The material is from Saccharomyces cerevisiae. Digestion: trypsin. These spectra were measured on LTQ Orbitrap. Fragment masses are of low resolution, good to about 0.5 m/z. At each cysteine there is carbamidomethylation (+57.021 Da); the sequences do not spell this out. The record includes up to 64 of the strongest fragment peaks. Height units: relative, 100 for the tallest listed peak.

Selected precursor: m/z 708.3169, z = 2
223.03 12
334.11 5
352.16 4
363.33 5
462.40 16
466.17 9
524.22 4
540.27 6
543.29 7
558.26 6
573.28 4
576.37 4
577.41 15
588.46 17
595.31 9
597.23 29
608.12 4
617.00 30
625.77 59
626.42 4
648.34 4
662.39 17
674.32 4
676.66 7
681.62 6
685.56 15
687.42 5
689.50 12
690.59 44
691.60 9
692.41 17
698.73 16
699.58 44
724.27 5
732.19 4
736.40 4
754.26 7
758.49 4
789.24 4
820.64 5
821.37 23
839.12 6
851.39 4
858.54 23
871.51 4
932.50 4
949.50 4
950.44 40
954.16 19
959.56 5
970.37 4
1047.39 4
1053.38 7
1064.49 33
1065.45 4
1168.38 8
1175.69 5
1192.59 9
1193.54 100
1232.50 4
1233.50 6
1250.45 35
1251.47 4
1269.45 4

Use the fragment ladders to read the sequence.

Precursor m/z = 708.3169, charge = 2+, neutral mass = 1414.619 Da.

For the y series, read from the C-terminus and start from water plus a proton (19.018):
y2 223.03: +204.01 = a gap that may be F + G, or G + M(+15.99) (this step gives no order)
y3 352.16: +129.13 = E
y4 466.17: +114.01 = N
y5 595.31: +129.14 = E
y6 724.27: +128.96 = E
y8 954.16: +229.89 = a gap that may be D + D, or E + T, or M + V (this step gives no order)
y9 1053.38: +99.22 = V
y10 1168.38: +115.00 = D
How far from the last y ion to MH+? 247.25 = a gap that may be C(+57.02) + S (this step gives no order)

b series, read from the N-terminus, starting from a proton (1.007):
b(n) 363.33: +362.32 = an unassigned stretch
b(n) 462.40: +99.07 = V
b(n) 577.41: +115.01 = D
b(n) 692.41: +115.00 = D
b(n) 821.37: +128.96 = E
b(n) 950.44: +129.07 = E
b(n) 1064.49: +114.05 = N
b(n) 1193.54: +129.05 = E
b(n) 1250.45: +56.91 = G
The last b ion falls 147.17 short of MH+ minus water, which corresponds to F

So far the sequence reads [gap 247.25]DVDDEENEGF, with masses in place of the unread parts.

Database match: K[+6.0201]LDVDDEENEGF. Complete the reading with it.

247.25: K[+6.0201]L, 247.199 by calculation
Its calculated mass is 1414.620 Da, and the precursor gives 1414.619.

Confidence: 99%
Explained peaks: 223.03 (y2+), 334.11 (y3-H2O+), 352.16 (y3+), 363.33 (b3+), 462.40 (b4+), 466.17 (y4+), 577.41 (b5+), 588.46 (b10-H2O++), 595.31 (y5+), 597.23 (b10++), 625.77 (b11++), 674.32 (b6-H2O+), 692.41 (b6+), 699.58 (prec-H2O++), 724.27 (y6+), 821.37 (b7+), 932.50 (b8-H2O+), 950.44 (b8+), 954.16 (y8+), 1047.39 (b9-NH3+), 1053.38 (y9+), 1064.49 (b9+), 1065.45 (b9+ iso1), 1168.38 (y10+), 1193.54 (b10+), 1232.50 (b11-H2O+), 1233.50 (b11-NH3+), 1250.45 (b11+), 1251.47 (b11+ iso1)